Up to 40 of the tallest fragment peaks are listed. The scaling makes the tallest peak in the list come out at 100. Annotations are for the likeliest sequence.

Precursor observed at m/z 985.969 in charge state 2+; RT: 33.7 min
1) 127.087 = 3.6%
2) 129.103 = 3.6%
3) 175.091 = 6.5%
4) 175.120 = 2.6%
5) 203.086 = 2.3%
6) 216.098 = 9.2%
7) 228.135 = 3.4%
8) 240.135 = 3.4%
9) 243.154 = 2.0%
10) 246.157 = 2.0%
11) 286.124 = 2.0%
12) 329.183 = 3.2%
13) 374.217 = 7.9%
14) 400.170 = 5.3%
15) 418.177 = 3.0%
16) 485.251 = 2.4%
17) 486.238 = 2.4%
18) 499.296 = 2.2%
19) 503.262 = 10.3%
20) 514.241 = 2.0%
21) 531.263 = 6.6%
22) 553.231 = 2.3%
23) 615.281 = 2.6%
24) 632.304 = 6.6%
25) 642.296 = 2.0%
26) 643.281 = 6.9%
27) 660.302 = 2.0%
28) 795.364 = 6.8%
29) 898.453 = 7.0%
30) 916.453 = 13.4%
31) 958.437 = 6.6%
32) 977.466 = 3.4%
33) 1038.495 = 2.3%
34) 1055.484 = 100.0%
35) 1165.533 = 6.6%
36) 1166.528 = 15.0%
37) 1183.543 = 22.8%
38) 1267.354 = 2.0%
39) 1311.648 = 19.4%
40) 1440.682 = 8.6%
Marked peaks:
mz,ion
175.120,y1
246.157,y2
374.217,y3
503.262,y4
632.304,y5
795.364,y6
958.437,y7
1055.484,y8
1183.543,y9
1311.648,y10
1440.682,y11
203.086,b2
418.177,b4
531.263,b5
660.302,b6
916.453,b8
485.251,y4-H2O
486.238,y4-NH3
615.281,y5-NH3
1165.533,y9-H2O
1166.528,y9-NH3
286.124,b3-H2O
400.170,b4-H2O
514.241,b5-NH3
642.296,b6-H2O
643.281,b6-NH3
898.453,b8-H2O
175.091,a2
977.466,prec-NH3++
216.098,internal TN
228.135,internal NL
329.183,internal TNL
553.231,internal PYYE
Shortlist:
* AMTNLEKQPYYEEQAR	near certain
PTMs: none; Formula: C85H131N23O29S; Calculated monoisotopic mass: 1969.9204 Da; Matched intensity: 94%; Cleavages seen: 13 of 15; Observed mass: 1969.923 Da; Residues whose order the peaks leave open: A1-M2, T3-N4

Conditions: Sampled organism(s): Homo sapiens. Digestion protease: trypsin. Fragmentation: HCD.